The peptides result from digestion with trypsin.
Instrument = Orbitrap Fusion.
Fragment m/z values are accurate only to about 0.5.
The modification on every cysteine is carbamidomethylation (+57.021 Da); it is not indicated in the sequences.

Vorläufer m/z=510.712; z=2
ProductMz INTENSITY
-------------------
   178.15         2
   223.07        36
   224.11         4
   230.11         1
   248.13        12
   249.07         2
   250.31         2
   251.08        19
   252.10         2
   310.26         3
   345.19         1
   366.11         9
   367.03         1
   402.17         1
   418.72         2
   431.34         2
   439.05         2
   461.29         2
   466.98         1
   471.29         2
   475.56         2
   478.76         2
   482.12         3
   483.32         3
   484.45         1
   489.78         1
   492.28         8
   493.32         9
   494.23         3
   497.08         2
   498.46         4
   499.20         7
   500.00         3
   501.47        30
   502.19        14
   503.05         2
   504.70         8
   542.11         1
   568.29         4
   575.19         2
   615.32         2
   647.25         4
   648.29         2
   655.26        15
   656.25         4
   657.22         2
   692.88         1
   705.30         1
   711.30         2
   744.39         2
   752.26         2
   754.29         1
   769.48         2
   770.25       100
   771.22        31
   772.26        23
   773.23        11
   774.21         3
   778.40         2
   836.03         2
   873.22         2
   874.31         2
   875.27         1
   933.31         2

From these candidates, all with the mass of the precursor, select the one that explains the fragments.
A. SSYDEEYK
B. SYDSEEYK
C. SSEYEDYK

Best fit: B
Matched b and y ion counts: 7 for A, 11 for B and 5 for C.

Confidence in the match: 99%
Peak annotations:
ion	m/z
a_2	223.07
b_2	251.08
y_2	310.26
b_3	366.11
b_3 13C	367.03
precursor-18(2+)	501.47
y_4	568.29
y_5	655.26
y_5 13C	656.25
b_6	711.30
y_6	770.25
y_6 13C	771.22
b_7	874.31
b_7 13C	875.27